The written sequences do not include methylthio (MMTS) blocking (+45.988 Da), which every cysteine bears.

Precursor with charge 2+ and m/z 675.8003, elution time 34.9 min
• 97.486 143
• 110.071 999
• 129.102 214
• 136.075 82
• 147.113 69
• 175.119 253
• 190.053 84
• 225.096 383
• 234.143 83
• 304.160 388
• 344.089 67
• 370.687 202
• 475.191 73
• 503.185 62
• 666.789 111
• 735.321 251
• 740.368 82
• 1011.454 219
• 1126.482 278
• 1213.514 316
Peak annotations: 175.119 = y1; 304.160 = y2; 735.321 = y6; 1011.454 = y8; 1126.482 = y9; 1213.514 = y10; 225.096 = b2; 503.185 = b4; 475.191 = a4; 666.789 = precursor-18(2+); 110.071 = H immonium; 136.075 = Y immonium
Likeliest peptide: HSDYITSQDER [near certain, 99%]
Chemical formula: C55H83N17O23 | Theoretical neutral mass: 1349.5848 Da | Mass error: +0.9 ppm | Intensity explained: 78% | Backbone bonds with an ion: 7 of 10 | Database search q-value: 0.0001 | Protein: Protein KTI12 (KTI12, P34253) | Protein's organism: Saccharomyces cerevisiae | Neutral mass: 1349.586 Da

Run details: Taxon: Saccharomyces cerevisiae. Sample details: material: whole cell lysate, affinity pulldown eluate; medium: YPD; time: mid-exponential phase. The protease used was trypsin. Spectra from Q Exactive.